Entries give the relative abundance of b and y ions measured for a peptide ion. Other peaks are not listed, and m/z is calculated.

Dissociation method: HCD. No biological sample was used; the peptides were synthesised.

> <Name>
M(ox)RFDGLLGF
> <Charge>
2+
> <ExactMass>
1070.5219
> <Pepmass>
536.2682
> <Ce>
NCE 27
849.43	100 (b7)
736.34	89 (b6)
223.11	85 (y2)
166.09	67 (y1)
906.45	44 (b8)
336.19	14 (y3)
623.26	11 (b5)
566.24	6 (b4)
368.68	5 (b6++)
425.22	5 (b7++)
453.73	3 (b8++)
$$$$

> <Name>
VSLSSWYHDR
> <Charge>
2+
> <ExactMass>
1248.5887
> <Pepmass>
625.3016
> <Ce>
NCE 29
950.41	100 (y7)
863.38	59 (y6)
575.77	53 (y9++)
532.25	39 (y8++)
590.27	36 (y4)
776.35	36 (y5)
1063.50	36 (y8)
475.71	34 (y7++)
187.11	26 (b2)
1150.53	25 (y9)
175.12	24 (y1)
427.20	23 (y3)
432.19	16 (y6++)
290.15	9 (y2)
387.22	6 (b4)
1075.48	5 (b9)
300.19	4 (b3)
388.68	2 (y5++)
$$$$

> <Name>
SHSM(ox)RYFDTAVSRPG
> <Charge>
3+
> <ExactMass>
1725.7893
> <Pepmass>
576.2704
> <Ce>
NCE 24
751.86	100 (y13++)
225.10	56 (b2)
520.72	31 (b8++)
515.29	26 (y5)
571.24	22 (b9++)
687.38	21 (y7)
606.76	18 (b10++)
586.33	17 (y6)
463.20	13 (b7++)
416.23	12 (y4)
802.41	10 (y8)
173.09	9 (y2)
708.34	9 (y12++)
656.29	7 (b11++)
389.67	6 (b6++)
312.13	3 (b3)
777.86	3 (b13++)
949.47	3 (y9)
258.15	2 (y5++)
344.19	2 (y7++)
634.82	2 (y11++)
699.81	2 (b12++)
329.19	1 (y3)
1040.43	1 (b8)
$$$$

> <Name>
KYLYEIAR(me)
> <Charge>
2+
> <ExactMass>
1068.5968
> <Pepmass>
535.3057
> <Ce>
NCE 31
778.45	100 (y6)
941.51	77 (y7)
665.36	62 (y5)
502.30	20 (y4)
292.17	11 (b2)
373.26	11 (y3)
189.13	9 (y1)
405.25	9 (b3)
260.17	4 (y2)
568.31	2 (b4)
697.36	2 (b5)
$$$$

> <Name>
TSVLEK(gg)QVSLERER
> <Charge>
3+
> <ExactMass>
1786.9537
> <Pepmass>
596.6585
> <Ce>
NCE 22
750.91	100 (y11++)
800.44	57 (y12++)
694.37	46 (y10++)
189.09	18 (b2)
629.85	17 (y9++)
843.96	13 (y13++)
288.16	10 (b3)
508.78	5 (y8++)
401.24	4 (b4)
395.21	3 (y6++)
175.12	2 (y1)
444.75	2 (y7++)
530.28	2 (b5)
807.43	2 (b13++)
230.63	1 (y3++)
351.70	1 (y5++)
772.42	1 (b6)
$$$$

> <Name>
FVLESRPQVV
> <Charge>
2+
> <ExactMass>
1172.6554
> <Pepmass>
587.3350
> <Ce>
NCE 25
247.14	100 (b2)
927.53	86 (y8)
814.44	30 (y7)
464.27	25 (y8++)
685.40	25 (y6)
528.80	16 (b9++)
360.23	15 (b3)
442.27	10 (y4)
479.26	9 (b8++)
732.40	9 (b6)
217.15	7 (y2)
489.27	6 (b4)
957.52	6 (b8)
598.37	5 (y5)
118.09	3 (y1)
513.80	3 (y9++)
1026.59	3 (y9)
1056.58	2 (b9)
$$$$

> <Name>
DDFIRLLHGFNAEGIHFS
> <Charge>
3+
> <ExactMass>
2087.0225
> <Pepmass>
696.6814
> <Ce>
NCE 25
849.93	100 (b15++)
505.77	64 (b8++)
793.39	55 (b14++)
534.29	52 (b9++)
873.48	48 (b7)
918.46	45 (b16++)
253.12	43 (y2)
664.84	39 (b11++)
390.18	34 (y3)
607.82	34 (b10++)
1078.50	32 (y10)
700.36	30 (b12++)
608.28	27 (y11++)
760.36	20 (y7)
764.88	18 (b13++)
106.05	16 (y1)
560.28	14 (y5)
647.31	14 (b5)
689.33	14 (y6)
874.41	14 (y8)
1010.54	14 (b8)
855.96	9 (y15++)
231.06	7 (b2)
378.13	5 (b3)
$$$$

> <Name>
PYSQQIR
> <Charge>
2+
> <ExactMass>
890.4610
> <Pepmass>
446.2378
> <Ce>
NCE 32
631.35	100 (y5)
794.42	78 (y6)
261.12	10 (b2)
544.32	10 (y4)
175.12	9 (y1)
416.26	6 (y3)
288.20	3 (y2)
348.16	2 (b3)
604.27	1 (b5)
$$$$

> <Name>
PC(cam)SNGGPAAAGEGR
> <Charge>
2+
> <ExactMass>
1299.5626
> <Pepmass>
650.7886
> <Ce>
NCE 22
1043.49	100 (y12)
258.09	76 (b2)
602.26	45 (y13++)
728.37	40 (y8)
489.24	35 (y5)
842.41	34 (y10)
785.39	26 (y9)
956.45	26 (y11)
418.20	24 (y4)
232.14	21 (y2)
345.12	19 (b3)
1069.44	18 (b12)
812.34	17 (b9)
560.28	16 (y6)
573.21	16 (b6)
459.17	14 (b4)
883.37	9 (b10)
1203.52	7 (y13)
516.19	6 (b5)
741.30	6 (b8)
$$$$